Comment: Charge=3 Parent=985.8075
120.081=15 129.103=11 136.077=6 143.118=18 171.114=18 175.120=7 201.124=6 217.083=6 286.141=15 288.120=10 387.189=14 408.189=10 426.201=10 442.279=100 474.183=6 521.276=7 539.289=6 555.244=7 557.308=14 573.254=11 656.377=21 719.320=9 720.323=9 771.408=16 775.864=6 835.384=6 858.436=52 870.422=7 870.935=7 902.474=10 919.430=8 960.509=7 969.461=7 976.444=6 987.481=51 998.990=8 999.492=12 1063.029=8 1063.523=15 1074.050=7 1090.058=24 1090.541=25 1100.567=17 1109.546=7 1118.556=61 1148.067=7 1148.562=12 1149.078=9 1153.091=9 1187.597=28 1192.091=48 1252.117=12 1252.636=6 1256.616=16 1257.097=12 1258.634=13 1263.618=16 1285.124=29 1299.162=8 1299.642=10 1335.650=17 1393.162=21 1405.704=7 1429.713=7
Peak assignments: 175.120 -> y1+ | 442.279 -> y4+ | 557.308 -> y5+ | 656.377 -> y6+ | 771.408 -> y7+ | 858.436 -> y8+ | 987.481 -> y9+ | 1100.567 -> y10+ | 1187.597 -> y11+ | 1258.634 -> y12+ | 1405.704 -> y13+ | 902.474 -> y16++ | 1118.556 -> y20++ | 1192.091 -> y21++ | 1256.616 -> y22++ | 1285.124 -> y23++ | 1335.650 -> y24++ | 1393.162 -> y25++ | 171.114 -> b2+ | 286.141 -> b3+ | 387.189 -> b4+ | 573.254 -> b6+ | 720.323 -> b7+ | 719.320 -> b13++ | 775.864 -> b14++ | 969.461 -> y9-H2O+ | 1109.546 -> y20-H2O++ | 426.201 -> b5-H2O+ | 555.244 -> b6-H2O+ | 919.430 -> b17-H2O++ | 143.118 -> a2+ | 201.124 -> internal SL | 217.083 -> internal DT | 288.120 -> internal ADT | 120.081 -> Imm-F | 136.077 -> Imm-Y
Candidates, best first:
1) VADTGEFGPYDRELFASLESDVDPLGR, confident
Mods: none | Elemental formula: C130H195N33O46 | Calculated monoisotopic mass: 2954.3934 Da | Mass error: +2.5 ppm | Bonds covered: 19 of 26 | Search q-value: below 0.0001 | Source protein: Uncharacterized protein (Dvul_2932, A0A0H3ADI3) | Residues: 108-134

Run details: The study covers Nitratidesulfovibrio vulgaris str. Hildenborough and Methanococcus maripaludis S2. Conditions of this sample: material: whole cells; medium: CCMA medium, anaerobic, 37 °C; time: stationary phase. Proteins were subjected to digestion with trypsin. MS instrument: Orbitrap Exploris 480 | fragmentation: HCD.